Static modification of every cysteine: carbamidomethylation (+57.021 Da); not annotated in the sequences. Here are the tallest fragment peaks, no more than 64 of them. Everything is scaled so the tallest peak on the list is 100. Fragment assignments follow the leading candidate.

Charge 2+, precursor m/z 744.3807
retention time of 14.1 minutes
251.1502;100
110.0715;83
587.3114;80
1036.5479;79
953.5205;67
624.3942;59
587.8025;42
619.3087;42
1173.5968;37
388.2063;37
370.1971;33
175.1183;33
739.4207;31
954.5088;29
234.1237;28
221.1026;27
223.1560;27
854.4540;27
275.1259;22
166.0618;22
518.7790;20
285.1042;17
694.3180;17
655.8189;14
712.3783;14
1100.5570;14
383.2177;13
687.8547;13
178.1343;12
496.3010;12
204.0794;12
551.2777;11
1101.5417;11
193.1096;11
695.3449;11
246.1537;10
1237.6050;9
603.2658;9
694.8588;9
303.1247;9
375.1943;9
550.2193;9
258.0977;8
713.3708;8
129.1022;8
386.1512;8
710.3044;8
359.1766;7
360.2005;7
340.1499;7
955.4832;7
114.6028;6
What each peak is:
- y1 +R, 175.1183
- y2 +A, 246.1537
- y3 +H, 383.2177
- y4 +L, 496.3010
- y5 +K, 624.3942
- y6 +D, 739.4207
- y7 +D, 854.4540
- y8 +V, 953.5205
- y9 +M[Oxidation], 1100.5570
- y10 +H, 1237.6050
- y10++, 619.3087
- b2 +LH, 251.1502
- b3 +H, 388.2063
- y9-CH4SO, 1036.5479
- y10-CH4SO++, 587.3114
- b3-H2O, 370.1971
- a2, 223.1560
- precursor-CH4SO++, 712.3783
- internal HH, 275.1259
- internal HM[Oxidation], 285.1042
- imm. H, 110.0715
Possible peptides:
1. LHHM[Oxidation]VDDKLHAR: 99%
Modified residues: oxidation on M4
Formula: C63H102N22O18S
Theoretical neutral mass: 1486.7463 Da
Mass error: +0.4 ppm
Share of listed intensity explained: 65%
From protein: DNA-directed RNA polymerase subunit beta (rpoB, Q04IK6)
Stretches of unproven order: L1-H2

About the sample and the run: Species in the dataset: Streptococcus pneumoniae TIGR4 and Streptococcus pneumoniae D39. Sample conditions: strain: TIGR4; genotype: wild type; material: cell lysate; extract: size-exclusion fractions 4-5, >10 kDa, SDS-PAGE band. Protease for the digest: trypsin. The data come from Q Exactive HF.